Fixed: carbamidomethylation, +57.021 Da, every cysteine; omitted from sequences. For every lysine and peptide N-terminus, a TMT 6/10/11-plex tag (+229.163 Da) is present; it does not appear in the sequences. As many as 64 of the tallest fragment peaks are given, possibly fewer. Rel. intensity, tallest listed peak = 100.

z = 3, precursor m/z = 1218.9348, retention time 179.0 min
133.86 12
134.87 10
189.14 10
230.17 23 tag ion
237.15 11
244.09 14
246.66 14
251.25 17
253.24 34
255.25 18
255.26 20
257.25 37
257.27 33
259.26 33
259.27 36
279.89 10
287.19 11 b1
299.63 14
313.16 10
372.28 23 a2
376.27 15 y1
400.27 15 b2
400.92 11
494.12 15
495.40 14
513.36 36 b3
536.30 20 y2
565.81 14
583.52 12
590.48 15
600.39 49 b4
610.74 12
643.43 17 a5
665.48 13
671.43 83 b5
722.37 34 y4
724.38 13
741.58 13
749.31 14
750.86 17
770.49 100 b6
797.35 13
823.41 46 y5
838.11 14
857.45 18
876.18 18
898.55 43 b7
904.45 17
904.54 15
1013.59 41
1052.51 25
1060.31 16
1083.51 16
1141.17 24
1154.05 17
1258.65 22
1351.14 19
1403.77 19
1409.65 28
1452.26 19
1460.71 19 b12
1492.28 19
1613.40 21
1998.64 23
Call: GILSAVQNSMDDLTQDQTVQETDITGECK, good
Mods: only the fixed ones; Theoretical neutral mass: 3653.7806 Da; Matched intensity: 37%; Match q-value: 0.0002; Measured neutral mass: 3653.783 Da

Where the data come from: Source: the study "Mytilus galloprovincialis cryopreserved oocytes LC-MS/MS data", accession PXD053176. Sample species: Mytilus galloprovincialis. The sample: material: oocytes; multiplexed conditions: seawater control, DMSO 1.5 M, ethylene glycol 1.5 M, each cryoprotectant with flash freezing or monitored slow freezing; fraction: 5. Protease used: trypsin. Which instrument? LTQ Orbitrap Elite.